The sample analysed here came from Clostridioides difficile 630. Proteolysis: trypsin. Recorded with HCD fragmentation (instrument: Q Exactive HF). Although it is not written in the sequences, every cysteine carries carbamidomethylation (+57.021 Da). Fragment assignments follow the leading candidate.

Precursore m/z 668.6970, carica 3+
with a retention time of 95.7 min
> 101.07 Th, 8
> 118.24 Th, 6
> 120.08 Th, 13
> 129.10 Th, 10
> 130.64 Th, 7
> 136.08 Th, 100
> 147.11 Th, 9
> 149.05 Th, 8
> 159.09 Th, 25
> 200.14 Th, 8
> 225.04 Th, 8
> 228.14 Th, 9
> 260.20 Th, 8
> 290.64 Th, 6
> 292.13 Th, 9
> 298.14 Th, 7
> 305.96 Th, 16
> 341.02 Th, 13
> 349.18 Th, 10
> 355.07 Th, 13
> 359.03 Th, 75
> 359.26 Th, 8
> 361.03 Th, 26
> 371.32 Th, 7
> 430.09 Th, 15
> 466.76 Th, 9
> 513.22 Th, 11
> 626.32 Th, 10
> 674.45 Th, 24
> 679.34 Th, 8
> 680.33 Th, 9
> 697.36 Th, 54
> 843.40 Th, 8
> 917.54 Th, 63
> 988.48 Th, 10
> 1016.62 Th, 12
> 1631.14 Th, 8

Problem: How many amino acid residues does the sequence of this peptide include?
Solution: Residues: 18.

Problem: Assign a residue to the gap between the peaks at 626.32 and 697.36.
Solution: With a residue mass of 71.04, alanine (A) matches the gap of 71.04.

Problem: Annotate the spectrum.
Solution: Imm-Q = 101.07; y1-H2O = 129.10; Imm-Y = 136.08; y1 = 147.11; Imm-W = 159.09; NL-CO internal = 200.14; NL internal = 228.14; y2 = 260.20; YQ internal = 292.13; PAE internal = 298.14; y3 = 359.26; b5 = 513.22; b6 = 626.32; y6 = 674.45; b7-H2O = 679.34; b7-NH3 = 680.33; b7 = 697.36; b8-NH3 = 843.40; y8 = 917.54; b9 = 988.48; y9 = 1016.62

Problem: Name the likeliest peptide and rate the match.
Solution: TPAENLAYQVGWTTLVLK, probability 0.99

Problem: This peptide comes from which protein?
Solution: Conjugative transposon protein Tn1549-like, CTn5-Orf2 (CD630_18460, Q187F5), residues 43 to 60.